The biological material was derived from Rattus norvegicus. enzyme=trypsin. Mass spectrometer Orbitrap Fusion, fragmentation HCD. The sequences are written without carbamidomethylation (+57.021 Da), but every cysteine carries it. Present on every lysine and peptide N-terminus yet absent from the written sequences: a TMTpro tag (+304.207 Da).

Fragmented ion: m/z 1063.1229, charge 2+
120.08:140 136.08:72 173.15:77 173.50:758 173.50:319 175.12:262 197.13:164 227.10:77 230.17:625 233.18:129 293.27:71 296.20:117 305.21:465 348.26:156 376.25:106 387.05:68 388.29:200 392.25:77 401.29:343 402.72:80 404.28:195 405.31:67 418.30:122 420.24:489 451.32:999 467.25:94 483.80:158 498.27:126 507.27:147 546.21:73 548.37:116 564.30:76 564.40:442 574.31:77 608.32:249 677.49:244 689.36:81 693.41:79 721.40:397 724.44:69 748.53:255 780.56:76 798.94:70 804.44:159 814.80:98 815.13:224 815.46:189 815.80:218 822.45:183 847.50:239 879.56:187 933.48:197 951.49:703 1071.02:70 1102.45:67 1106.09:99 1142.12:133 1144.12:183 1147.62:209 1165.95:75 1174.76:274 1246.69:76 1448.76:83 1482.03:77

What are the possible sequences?
1. DSTLTEPVVMALLK: firm, 99%

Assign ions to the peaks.
451.32 y1, 564.40 y2, 677.49 y3, 748.53 y4, 879.56 y5, 1174.76 y8, 420.24 b1, 507.27 b2, 608.32 b3, 721.40 b4, 822.45 b5, 951.49 b6, 1147.62 b8, 1246.69 b9, 1448.76 b11, 804.44 b5-H2O, 933.48 b6-H2O, 392.25 a1, 693.41 a4, 197.13 int PV, 227.10 int EP, 296.20 int PVV, 498.27 int PVVMA, 305.21 intact tag

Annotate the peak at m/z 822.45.
m/z 822.45 is labelled b5, which refers to the first 5 residues (DSTLT), charge 1+.

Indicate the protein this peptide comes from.
Serine/threonine-protein phosphatase 2A 56 kDa regulatory subunit (Ppp2r5c, A0A8I6A0C3), residues 278 to 291.

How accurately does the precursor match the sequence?
The calculated m/z equals 1063.1253; accordingly, the error equals -2.3 ppm.